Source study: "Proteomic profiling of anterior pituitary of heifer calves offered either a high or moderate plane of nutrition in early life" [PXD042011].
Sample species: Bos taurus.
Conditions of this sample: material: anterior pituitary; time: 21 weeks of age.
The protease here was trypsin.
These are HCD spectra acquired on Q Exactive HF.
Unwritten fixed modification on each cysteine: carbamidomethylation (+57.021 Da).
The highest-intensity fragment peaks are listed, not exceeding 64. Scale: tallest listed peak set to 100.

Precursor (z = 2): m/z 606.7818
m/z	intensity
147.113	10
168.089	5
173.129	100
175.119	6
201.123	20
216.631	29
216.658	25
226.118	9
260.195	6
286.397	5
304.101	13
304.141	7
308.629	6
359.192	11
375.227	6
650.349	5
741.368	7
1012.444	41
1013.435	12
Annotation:
  147.113 y_1 +K
  260.195 y_2 +L
  375.227 y_3 +D
  650.349 y_5 +FQ
  1012.444 y_8 +DSC
  201.123 b_2 +TV
  173.129 a_2
Rank 1: TVDSCFQDLK
Estimated probability: 0.99
Competing matches: none
Modifications: only the fixed ones; Theoretical neutral mass: 1211.5492 Da; Precursor mass error: -0.2 ppm; Bonds covered: 5 of 9; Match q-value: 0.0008; Protein match: Leucine zipper transcription factor-like protein 1 (LZTFL1, Q3ZBL4); Taxon: Bos taurus; Order not shown by the fragments: T1-V2, D3-C5, F6-Q7